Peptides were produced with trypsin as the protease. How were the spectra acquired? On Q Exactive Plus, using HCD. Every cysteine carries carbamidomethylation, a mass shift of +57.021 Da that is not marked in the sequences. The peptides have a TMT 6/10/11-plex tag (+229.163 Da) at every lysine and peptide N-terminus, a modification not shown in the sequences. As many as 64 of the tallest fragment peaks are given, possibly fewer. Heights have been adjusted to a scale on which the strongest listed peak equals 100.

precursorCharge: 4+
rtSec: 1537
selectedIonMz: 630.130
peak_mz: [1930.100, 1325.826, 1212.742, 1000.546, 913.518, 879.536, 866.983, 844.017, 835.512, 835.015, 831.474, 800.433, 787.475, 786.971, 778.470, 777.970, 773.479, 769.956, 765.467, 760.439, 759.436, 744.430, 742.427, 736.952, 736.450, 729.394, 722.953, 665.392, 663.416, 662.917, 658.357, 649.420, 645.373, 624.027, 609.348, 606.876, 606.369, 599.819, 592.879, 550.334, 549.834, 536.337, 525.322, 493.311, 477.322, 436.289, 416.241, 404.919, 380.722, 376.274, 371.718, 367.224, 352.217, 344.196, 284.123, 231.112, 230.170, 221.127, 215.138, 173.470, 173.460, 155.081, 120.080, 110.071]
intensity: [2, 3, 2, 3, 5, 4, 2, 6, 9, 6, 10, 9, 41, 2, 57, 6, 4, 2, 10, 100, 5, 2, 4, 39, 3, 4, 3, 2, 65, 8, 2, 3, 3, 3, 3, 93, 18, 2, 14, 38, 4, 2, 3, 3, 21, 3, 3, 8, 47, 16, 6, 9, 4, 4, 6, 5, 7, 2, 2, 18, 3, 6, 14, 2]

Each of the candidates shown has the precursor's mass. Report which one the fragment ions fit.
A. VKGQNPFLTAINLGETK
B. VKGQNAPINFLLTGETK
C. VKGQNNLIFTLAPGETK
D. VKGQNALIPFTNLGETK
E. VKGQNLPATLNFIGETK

Chosen: C (VKGQNNLIFTLAPGETK). b and y ion matches: 5 for A, 5 for B, 18 for C, 5 for D and 5 for E.

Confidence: 99%
Peak assignments: 120.08: imm(F), 155.08: int. PG, 215.14: int. TL, 230.17: whole tag, 284.12: int. PGE, 371.72: y5-H2O++, 376.27: y1, 380.72: y5++, 416.24: y6++, 436.29: b4++, 477.32: y2, 493.31: b5++, 550.33: b6++, 606.37: y3, 606.88: b7++, 645.37: y4-H2O, 663.42: b8++, 736.95: b9++, 742.43: y5-H2O, 760.44: y5, 778.47: b10-H2O++, 787.48: b10++, 831.47: y6, 835.02: b11-H2O++, 835.51: b11-H2O++ M+1, 844.02: b11++, 879.54: b12++, 1212.74: b7, 1325.83: b8